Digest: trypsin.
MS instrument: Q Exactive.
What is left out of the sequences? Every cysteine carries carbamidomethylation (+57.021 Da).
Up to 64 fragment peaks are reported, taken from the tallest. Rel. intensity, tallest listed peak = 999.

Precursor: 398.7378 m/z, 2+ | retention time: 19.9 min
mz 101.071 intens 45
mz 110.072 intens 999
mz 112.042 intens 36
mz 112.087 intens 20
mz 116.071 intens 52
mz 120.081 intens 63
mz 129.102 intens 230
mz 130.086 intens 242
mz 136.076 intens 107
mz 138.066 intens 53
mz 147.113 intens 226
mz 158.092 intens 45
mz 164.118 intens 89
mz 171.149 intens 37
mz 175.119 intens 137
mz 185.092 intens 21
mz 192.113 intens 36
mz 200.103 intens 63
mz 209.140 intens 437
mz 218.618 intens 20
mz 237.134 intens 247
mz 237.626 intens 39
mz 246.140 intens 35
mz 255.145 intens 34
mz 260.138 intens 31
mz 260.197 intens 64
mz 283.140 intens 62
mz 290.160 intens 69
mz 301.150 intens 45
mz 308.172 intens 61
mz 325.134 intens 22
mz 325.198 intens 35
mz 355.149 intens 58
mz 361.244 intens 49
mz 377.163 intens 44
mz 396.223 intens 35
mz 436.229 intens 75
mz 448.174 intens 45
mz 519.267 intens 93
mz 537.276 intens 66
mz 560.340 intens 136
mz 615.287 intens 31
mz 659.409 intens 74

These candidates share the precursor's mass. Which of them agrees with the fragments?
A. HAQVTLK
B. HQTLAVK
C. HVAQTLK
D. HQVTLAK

The answer is C.

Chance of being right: 99%
Annotation:
ion	m/z
Imm-Q	101.071
Imm-H	110.072
y1-H2O	129.102
y1-NH3	130.086
y1	147.113
internal AQ	200.103
a2	209.140
b4++	218.618
b2	237.134
b5-H2O++	260.138
y2	260.197
internal AQT-H2O	283.140
b3-H2O	290.160
internal AQT	301.150
b3	308.172
y3	361.244
b4	436.229
b5-H2O	519.267
b5	537.276
y5	560.340
y6	659.409